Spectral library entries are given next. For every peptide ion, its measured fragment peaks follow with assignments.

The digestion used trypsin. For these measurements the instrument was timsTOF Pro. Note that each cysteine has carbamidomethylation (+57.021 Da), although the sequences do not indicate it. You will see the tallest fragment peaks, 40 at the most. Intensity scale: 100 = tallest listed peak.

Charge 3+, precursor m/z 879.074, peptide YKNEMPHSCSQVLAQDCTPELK
486.2946 <4.2> y4
535.2461 <1.2> b4
666.2906 <7.1> b5
672.7759 <1.0> b11-H2O(2+)
681.7872 <2.2> b11(2+)
682.2848 <2.6> b11(2+) isotope
747.3705 <2.1> y6
823.3773 <6.3> b14(2+)
825.0393 <1.1>
862.3951 <4.0> y7
862.4353 <1.8>
874.3967 <2.4>
887.3995 <2.1> b15(2+)
900.4192 <1.5>
937.9340 <1.3>
972.4434 <1.4> y8-H2O
988.4441 <1.2>
990.4520 <7.5> y8
1021.4471 <1.1>
1061.4873 <3.1>
1061.4930 <2.0> y9
1062.4928 <3.4>
1062.5188 <3.0>
1075.9611 <1.2>
1172.5242 <10.4> y20(2+)
1174.5773 <6.2> y10
1433.6257 <3.1> a12
1461.6251 <12.0> b12
1556.6936 <1.5> b13-H2O
1574.7112 <11.2> b13
1645.7493 <12.4> b14
1969.9148 <7.1> y17
1971.9038 <2.9>
2376.0022 <4.4> b20
2602.1379 <1.7>
2617.1711 <6.9>
2635.1982 <100.0> parent
2726.2178 <1.1>
Estimated confidence: very high

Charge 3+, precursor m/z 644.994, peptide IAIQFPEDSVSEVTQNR
314.1878 <8.0>
342.1321 <6.7> internal PED
408.2109 <5.6> y7-H2O(2+)
417.2216 <9.7> y3
417.2343 <4.8>
426.2743 <6.3> b4
429.1646 <6.6> internal PEDS
442.2455 <4.5>
460.2549 <4.3> internal AIQF
460.2727 <4.3>
474.2400 <7.9>
500.2321 <12.9>
518.2673 <79.2> y4
518.2845 <6.2>
573.3437 <30.8> b5
579.2856 <9.8>
600.3027 <8.0> y5-NH3
615.3019 <4.5>
617.3336 <62.3> y5
636.2657 <7.6>
647.3098 <5.0>
671.8194 <8.7> y12-H2O(2+)
687.2837 <6.5>
728.3683 <7.2> y6-H2O
729.3547 <5.7> y6-NH3
746.3502 <4.0>
746.3780 <34.2> y6
751.3748 <4.5>
782.3301 <4.2>
784.3487 <7.7>
815.4049 <11.6> y7-H2O
816.3687 <9.2> y7-NH3
833.4133 <100.0> y7
914.4569 <7.3> b8
932.4750 <7.3> y8
983.4821 <10.3> b9-H2O
1001.5009 <17.2> b9
1099.5505 <9.5>
1263.5818 <6.0> y11
1649.7926 <10.0>
Estimated confidence: very high

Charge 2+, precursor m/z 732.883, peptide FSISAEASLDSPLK
217.0833 <8.7>
235.0718 <7.3>
323.1723 <9.2>
357.2492 <10.0> y3
377.1691 <13.7>
378.2243 <8.7>
389.1471 <7.3>
432.1669 <8.8>
444.2825 <7.4> y4
445.2887 <11.2>
451.2690 <6.8>
472.2437 <7.2>
541.2623 <11.8>
559.3099 <22.0> y5
587.2726 <10.9>
607.3133 <10.4> y12-NH3(2+)
635.2956 <9.8> b6
672.3994 <14.6> y6
673.3952 <19.3>
725.3112 <8.4>
759.4221 <41.1> y7
795.4166 <7.3>
812.4164 <8.5>
830.4597 <54.1> y8
831.4825 <16.1>
883.0013 <6.8>
918.0104 <14.0>
941.5012 <15.1> y9-H2O
943.5044 <10.3>
959.5049 <83.2> y9
959.5374 <8.2>
960.5410 <11.7>
1023.5236 <12.0>
1030.5369 <67.3> y10
1070.5836 <11.6>
1099.5559 <13.0> y11-H2O
1117.5707 <100.0> y11
1117.6268 <6.9>
1118.6890 <9.6>
1230.6620 <21.3> y12
Estimated confidence: very high

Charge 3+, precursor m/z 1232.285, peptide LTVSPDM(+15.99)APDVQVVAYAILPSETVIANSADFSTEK
377.2039 <3.8> y3
464.2339 <10.0> y4
514.2488 <4.0> internal PSETV
611.2983 <4.1> y5
627.3372 <7.7> internal PSETVI
698.3712 <8.0>
726.3270 <9.0> y6
740.4150 <4.4>
761.3511 <3.1>
797.3610 <3.4> y7
831.3895 <4.6> b8
852.4074 <7.9>
884.4051 <8.4> y8
904.9488 <6.4> y17(2+)
998.4380 <23.9> y9
1069.4774 <22.0> y10
1182.5620 <17.1> y11
1270.5924 <5.9> b12
1349.6932 <8.6>
1369.6687 <17.2> b13
1382.6815 <3.6> y13
1468.7324 <31.7> b14
1486.7300 <4.5>
1539.7687 <43.2> b15
1541.7729 <14.3> y29(2+)
1695.8047 <77.4> y16
1702.8260 <42.7> b16
1773.8707 <93.7> b17
1779.8893 <3.3>
1886.9490 <100.0> b18
1921.9805 <5.4> y18
2000.0376 <98.2> b19
2309.4805 <3.2>
2414.1987 <4.8> b23
2495.2764 <17.0> b24-H2O
2513.2939 <4.6> b24
2626.3623 <9.9> b25
2697.3896 <6.9> b26
3677.8218 <13.6>
3694.8237 <22.9> parent
Estimated confidence: very high